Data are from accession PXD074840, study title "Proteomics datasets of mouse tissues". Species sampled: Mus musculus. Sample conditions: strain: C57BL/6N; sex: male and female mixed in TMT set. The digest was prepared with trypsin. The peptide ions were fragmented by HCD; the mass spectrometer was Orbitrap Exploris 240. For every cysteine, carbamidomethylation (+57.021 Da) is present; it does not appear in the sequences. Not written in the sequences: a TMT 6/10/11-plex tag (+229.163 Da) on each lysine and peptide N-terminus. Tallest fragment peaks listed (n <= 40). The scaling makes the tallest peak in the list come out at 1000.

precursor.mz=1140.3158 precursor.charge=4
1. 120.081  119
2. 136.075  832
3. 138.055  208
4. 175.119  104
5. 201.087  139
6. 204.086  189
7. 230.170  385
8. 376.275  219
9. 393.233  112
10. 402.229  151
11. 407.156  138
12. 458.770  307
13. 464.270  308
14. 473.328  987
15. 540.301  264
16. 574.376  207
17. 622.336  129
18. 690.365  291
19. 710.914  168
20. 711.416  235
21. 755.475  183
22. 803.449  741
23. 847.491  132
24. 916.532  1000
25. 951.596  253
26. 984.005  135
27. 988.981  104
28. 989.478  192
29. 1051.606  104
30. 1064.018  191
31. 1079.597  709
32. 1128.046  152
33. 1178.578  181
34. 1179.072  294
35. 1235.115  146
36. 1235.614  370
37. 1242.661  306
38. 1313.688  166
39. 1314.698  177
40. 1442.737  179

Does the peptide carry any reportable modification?
The answer is no.

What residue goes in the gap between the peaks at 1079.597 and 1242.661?
Observed 163.064, residue mass 163.063, matched to tyrosine (Y).

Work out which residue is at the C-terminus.
K, lysine.

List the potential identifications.
YAPELLYYAEQYNEILTQCCAEADKESCLTPK
P(correct): 99%
Other candidates: none in contention

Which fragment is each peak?
916.532: b6; 473.328: y2; 136.075: immonium Y; 803.449: b5; 1079.597: b7; 230.170: whole tag; 1235.614: y17^2 M+1; 464.270: b2; 1242.661: b8; 1179.072: y16^2 M+1; 690.365: b4; 711.416: y8^2 M+1; 376.275: y1; 574.376: y3; 1064.018: y14^2; 1178.578: y16^2; 1442.737: b10; 1314.698: b9 M+1; 710.914: y8^2; 1313.688: b9; 1128.046: y15^2; 1235.115: y17^2; 201.087: AE internal; 407.156: YNE internal; 984.005: y13^2; 847.491: y5; 393.233: b1; 1051.606: a7

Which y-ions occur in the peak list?
y1, y2, y3, y5, y8, y13, y14, y15, y16 and y17.

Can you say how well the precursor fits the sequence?
The expected m/z is 1140.3163, making the error -0.5 ppm.

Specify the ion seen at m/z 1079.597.
Peak at m/z 1079.597, assigned b7: the first 7 residues (YAPELLY), charge 1+.

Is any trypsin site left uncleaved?
Cleavage did not occur after K25; the total is 1.